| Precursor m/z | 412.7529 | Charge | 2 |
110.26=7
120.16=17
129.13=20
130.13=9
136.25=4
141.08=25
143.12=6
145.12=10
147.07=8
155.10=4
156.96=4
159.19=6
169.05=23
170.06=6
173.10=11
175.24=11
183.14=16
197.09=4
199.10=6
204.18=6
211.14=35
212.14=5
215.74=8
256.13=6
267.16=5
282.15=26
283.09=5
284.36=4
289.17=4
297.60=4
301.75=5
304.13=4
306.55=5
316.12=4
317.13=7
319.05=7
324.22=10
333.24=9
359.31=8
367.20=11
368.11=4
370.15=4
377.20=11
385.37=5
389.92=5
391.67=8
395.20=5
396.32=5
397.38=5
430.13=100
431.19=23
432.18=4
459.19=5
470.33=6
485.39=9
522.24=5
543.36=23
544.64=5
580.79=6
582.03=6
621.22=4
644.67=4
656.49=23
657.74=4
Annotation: {"a2": 141.08, "b2": 169.05, "y1": 175.24, "y4 2+": 215.74, "b3": 282.15, "y3": 333.24, "b4-H2O or y7 2+": 377.20, "b4": 395.20, "y4": 430.13, "y4 M+1": 431.19, "y5": 543.36, "y6": 656.49}
Interpretation: APLIPGTR (0.99)
Modifications: none
Calculated monoisotopic mass: 823.4916 Da
Cleavages seen: 5 of 7
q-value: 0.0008
Precursor neutral mass: 823.491 Da
Stretches of unproven order: A1-P2, G6-T7

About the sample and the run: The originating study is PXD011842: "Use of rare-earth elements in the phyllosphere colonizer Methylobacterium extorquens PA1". Organism: Methylorubrum extorquens PA1. Recorded for this sample: strain: PA1; material: bacterial cells. Enzyme used for proteolysis: trypsin. Run on Orbitrap Fusion, fragmented with HCD. MS2 resolution: low (0.5 m/z tolerance).